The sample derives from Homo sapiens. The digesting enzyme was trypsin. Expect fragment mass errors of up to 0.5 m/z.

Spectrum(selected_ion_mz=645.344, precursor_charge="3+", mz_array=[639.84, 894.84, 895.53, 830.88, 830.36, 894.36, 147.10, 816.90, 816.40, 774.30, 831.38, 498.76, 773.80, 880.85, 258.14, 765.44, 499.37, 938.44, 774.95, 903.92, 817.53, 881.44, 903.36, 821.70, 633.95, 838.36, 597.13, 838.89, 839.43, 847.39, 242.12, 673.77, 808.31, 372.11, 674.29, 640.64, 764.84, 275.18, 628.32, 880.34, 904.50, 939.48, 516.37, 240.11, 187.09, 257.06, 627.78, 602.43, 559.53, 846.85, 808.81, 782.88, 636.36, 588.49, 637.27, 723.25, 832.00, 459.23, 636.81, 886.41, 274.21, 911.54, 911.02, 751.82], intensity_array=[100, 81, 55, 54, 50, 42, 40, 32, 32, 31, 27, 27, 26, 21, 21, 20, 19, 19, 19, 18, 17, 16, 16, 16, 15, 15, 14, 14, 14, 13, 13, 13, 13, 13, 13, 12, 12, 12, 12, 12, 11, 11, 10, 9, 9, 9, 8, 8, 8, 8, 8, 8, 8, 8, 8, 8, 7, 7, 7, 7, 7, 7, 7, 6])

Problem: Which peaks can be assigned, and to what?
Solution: 147.10: y1 +K, 275.18: y2 +Q, 588.49: y5 +VTL, 498.76: y8²⁺ +HRD, 782.88: y13²⁺, 847.39: y14²⁺ +E, 911.02: y15²⁺ +Q, 242.12: b2 +LQ, 938.44: b8, 673.77: b11²⁺ +HRD, 723.25: b12²⁺ +V, 774.30: b13²⁺ +T, 830.88: b14²⁺ +L, 894.84: b15²⁺ +Q, 257.06: y2-H2O, 258.14: y2-NH3, 939.48: b8 iso1

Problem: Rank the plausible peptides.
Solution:
#1 LQEGRQPEHRDVTLQK (prob. 0.99)

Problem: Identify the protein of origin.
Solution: Periplakin (PPL, O60437), residues 59 to 74.

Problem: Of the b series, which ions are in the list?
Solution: b2, b8, b11, b12, b13, b14 and b15.